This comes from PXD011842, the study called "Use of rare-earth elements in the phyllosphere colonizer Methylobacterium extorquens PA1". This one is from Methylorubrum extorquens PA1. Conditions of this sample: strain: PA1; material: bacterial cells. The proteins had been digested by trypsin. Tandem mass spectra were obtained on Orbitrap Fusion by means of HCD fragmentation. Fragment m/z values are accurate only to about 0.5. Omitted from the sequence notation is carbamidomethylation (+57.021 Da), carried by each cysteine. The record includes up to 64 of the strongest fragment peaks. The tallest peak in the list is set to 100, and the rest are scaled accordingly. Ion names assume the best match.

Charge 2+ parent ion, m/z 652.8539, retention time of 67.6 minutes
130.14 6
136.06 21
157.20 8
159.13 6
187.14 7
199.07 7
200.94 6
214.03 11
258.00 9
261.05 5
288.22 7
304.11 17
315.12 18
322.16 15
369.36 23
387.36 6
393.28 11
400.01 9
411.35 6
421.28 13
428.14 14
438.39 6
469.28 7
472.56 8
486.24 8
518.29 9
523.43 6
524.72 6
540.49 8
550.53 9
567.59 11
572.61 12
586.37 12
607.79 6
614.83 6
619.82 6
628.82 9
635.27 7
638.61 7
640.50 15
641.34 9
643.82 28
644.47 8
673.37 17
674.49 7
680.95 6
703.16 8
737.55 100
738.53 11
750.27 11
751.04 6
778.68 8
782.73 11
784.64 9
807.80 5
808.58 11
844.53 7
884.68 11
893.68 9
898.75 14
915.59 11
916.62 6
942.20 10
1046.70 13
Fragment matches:
y2 +LR 288.22
y6 640.50
y7 +P 737.55
y7++ 369.36
y8 +F 884.68
b2 +GT 159.13
b3 +Y 322.16
b4 +V 421.28
y1-H2O 157.20
a4 393.28
a5 540.49
prec-H2O++ 643.82
imm Y 136.06
y7 iso1 738.53
Candidate: GTYVFPPAPSLR
ID confidence: confident
Not ruled out: none found
Molecular formula: C62H93N15O16
Calculated mass: 1303.6925 Da
Precursor error: +0.6 ppm
Share of listed intensity explained: 39%
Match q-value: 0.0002
Protein match: Protein meaA (KEC54_01200, A0AAX3WFR7)
Position in protein: 140-151
Taxon: Methylorubrum extorquens
Order taken from the database: G1-T2, P7-S10, L11-R12